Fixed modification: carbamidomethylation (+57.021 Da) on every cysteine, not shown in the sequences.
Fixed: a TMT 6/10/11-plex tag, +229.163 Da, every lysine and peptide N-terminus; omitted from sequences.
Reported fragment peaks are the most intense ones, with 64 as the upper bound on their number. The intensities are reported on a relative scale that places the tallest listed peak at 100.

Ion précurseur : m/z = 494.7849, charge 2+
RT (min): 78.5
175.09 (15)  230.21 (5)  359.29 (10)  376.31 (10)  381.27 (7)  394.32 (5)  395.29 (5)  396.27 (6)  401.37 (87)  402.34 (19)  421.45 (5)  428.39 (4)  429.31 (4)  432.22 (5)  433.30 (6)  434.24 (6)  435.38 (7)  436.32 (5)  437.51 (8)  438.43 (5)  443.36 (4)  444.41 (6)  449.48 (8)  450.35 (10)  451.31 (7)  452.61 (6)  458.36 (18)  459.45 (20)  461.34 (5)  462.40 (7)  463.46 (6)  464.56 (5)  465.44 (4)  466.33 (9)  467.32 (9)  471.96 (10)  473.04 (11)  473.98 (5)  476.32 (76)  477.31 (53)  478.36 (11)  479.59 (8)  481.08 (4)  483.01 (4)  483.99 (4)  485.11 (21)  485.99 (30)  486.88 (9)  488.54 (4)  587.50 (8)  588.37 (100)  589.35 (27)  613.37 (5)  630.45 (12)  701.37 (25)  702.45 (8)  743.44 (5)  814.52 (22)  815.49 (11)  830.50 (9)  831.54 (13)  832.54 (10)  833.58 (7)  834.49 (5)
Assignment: EGGDILR [probable, 95%]
Theoretical neutral mass: 987.5552 Da
Explained intensity: 43%
Cleavages seen: 4 of 6
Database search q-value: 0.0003
Protein: Ribulose bisphosphate carboxylase large chain (cbbL, Q31NB3)
Position in protein: 437-443
Order not fixed by the main ion series: G2-D4
Interpreted peaks: 588.37 [b4]; 401.37 [y3]; 485.99 [parent-H2O²⁺]; 589.35 [b4 13C]; 701.37 [b5]; 814.52 [b6]; 402.34 [y3 13C]; 175.09 [y1]; 630.45 [y6]; 815.49 [b6 13C]; 359.29 [b1]; 702.45 [b5 13C]; 613.37 [y6-NH3]

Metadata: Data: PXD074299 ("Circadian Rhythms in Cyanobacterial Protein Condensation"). Organism(s): Synechococcus elongatus PCC 7942 = FACHB-805. Recorded for this sample: strain: PCC 7942; time: dawn; extract: insoluble pellet fraction. The sample was digested using trypsin. The instrument was Orbitrap Fusion Lumos, and the fragmentation method was CID. Fragments were measured at unit resolution, so match them within 0.5 m/z.